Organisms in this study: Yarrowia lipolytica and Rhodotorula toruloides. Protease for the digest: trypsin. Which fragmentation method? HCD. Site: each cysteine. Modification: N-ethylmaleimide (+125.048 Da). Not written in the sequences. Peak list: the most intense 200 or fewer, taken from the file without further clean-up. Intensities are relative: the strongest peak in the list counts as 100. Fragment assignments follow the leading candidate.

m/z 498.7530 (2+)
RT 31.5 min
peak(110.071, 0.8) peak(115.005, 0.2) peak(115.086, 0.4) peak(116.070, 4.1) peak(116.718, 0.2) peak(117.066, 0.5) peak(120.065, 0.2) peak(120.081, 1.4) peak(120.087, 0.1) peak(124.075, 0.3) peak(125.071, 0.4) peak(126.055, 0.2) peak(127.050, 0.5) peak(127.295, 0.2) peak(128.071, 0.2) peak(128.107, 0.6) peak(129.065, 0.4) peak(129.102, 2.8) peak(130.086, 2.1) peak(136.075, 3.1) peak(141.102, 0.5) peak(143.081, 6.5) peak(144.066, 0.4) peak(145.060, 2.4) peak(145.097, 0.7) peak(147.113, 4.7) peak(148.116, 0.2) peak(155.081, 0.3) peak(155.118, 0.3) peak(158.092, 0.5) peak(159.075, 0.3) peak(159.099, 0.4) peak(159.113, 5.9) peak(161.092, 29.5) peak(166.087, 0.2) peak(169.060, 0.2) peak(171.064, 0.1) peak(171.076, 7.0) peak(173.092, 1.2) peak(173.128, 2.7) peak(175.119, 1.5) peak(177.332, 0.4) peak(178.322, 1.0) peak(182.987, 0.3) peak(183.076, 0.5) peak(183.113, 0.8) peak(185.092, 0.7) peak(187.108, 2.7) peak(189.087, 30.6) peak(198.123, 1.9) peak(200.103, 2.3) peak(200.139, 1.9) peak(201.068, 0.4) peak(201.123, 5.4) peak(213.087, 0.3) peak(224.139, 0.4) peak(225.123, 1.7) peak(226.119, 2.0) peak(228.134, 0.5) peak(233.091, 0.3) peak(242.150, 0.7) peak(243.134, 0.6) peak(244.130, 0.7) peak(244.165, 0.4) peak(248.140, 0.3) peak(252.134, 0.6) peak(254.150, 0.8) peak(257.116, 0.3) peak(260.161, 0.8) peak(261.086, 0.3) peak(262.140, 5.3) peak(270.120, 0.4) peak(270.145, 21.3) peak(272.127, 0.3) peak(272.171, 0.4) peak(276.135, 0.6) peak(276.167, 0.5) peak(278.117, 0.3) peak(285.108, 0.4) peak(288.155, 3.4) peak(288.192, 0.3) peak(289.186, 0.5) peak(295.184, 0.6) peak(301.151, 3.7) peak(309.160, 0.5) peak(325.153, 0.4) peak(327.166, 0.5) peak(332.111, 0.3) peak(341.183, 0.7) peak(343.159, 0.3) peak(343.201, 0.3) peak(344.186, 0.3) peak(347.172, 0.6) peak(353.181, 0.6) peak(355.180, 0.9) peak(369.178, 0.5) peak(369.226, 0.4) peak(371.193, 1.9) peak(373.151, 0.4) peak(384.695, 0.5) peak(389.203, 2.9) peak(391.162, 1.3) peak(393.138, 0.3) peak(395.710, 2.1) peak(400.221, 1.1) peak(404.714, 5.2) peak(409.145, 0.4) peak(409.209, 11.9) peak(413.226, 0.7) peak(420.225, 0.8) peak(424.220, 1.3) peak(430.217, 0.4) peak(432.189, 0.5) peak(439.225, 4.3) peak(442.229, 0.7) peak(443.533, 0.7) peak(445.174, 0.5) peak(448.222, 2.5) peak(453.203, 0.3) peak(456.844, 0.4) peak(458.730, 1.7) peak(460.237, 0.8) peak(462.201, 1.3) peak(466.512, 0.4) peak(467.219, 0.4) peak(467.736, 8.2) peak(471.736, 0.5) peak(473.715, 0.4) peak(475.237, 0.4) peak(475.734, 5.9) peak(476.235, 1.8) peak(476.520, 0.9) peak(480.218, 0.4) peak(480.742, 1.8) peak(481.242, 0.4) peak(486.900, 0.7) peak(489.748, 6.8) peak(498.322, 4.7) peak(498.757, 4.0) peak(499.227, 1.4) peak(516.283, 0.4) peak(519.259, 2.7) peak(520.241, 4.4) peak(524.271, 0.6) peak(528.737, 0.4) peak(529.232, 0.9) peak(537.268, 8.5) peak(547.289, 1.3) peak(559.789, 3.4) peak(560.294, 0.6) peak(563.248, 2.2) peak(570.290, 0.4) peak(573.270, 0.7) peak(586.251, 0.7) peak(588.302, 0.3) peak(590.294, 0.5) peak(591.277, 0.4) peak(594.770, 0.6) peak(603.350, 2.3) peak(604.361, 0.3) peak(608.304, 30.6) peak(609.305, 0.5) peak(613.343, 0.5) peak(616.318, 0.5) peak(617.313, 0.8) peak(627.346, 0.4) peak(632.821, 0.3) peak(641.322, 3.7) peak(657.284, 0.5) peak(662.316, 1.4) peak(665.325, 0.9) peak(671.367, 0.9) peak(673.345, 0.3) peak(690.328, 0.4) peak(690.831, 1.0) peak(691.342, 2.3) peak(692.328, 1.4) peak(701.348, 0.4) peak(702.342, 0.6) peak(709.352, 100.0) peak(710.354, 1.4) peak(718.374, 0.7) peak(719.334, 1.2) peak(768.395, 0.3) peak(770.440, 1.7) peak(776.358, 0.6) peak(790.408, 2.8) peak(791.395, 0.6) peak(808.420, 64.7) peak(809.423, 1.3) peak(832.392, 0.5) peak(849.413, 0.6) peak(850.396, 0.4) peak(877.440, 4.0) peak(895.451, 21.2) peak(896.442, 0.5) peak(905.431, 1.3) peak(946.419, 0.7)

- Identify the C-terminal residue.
  K, that is, lysine.

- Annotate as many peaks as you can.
  120.081 immonium F; 129.102 y1-H2O; 130.086 y1-NH3; 145.097 TA-CO internal; 147.113 y1; 148.116 y1 M+1; 155.081 TA-H2O internal; 159.113 SV-CO internal; 161.092 a2; 171.076 b2-H2O; 173.092 TA internal; 173.128 VT-CO internal; 183.113 VT-H2O internal; 187.108 SV internal; 189.087 b2; 200.103 AQ internal; 201.123 VT internal; 244.130 y2-H2O; 248.140 QF-CO internal; 260.161 a3; 262.140 y2; 270.145 b3-H2O; 276.135 QF internal; 288.155 b3; 301.151 TAQ internal; 347.172 AQF internal; 355.180 y6 2+; 371.193 b4-H2O; 389.203 b4; 391.162 QFD internal; 395.710 y7-H2O 2+; 400.221 VTAQ internal; 404.714 y7 2+; 409.209 y3; 439.225 y8-H2O 2+; 442.229 b5-H2O; 448.222 TAQF internal; 460.237 b5; 462.201 AQFD internal; 489.748 p-H2O 2+; 498.757 p 2+; 519.259 y4-H2O; 520.241 y4-NH3; 537.268 y4; 570.290 b6-H2O; 588.302 b6; 590.294 y5-H2O; 591.277 y5-NH3; 608.304 y5; 609.305 y5 M+1; 691.342 y6-H2O; 692.328 y6-NH3; 709.352 y6; 710.354 y6 M+1; 790.408 y7-H2O; 791.395 y7-NH3; 808.420 y7; 809.423 y7 M+1; 832.392 b8-H2O; 850.396 b8; 877.440 y8-H2O; 895.451 y8

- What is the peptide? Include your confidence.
  TSVTAQFDK
Est. probability: 0.99